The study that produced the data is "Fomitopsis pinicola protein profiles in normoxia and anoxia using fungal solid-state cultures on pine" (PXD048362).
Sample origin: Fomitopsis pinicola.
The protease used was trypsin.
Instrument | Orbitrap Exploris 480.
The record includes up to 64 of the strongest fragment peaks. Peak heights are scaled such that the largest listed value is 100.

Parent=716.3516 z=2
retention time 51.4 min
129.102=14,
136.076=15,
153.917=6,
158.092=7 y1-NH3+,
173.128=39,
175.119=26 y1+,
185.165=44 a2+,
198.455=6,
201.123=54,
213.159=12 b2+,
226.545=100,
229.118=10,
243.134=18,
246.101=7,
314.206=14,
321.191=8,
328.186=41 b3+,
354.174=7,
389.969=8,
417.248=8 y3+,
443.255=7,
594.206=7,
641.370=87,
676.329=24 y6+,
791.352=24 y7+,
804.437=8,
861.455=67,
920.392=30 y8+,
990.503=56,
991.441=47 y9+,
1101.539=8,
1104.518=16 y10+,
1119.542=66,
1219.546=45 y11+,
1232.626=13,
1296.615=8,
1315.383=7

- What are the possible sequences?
  LVDLAEDSGDIER - almost certain

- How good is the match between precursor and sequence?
  -0.2 ppm, based on a calculated m/z of 716.3517.

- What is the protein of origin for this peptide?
  mRNA 3'-end-processing protein RNA14 (FOMPIDRAFT_1163712, S8FN90, Fomitopsis schrenkii), residues 84 to 96.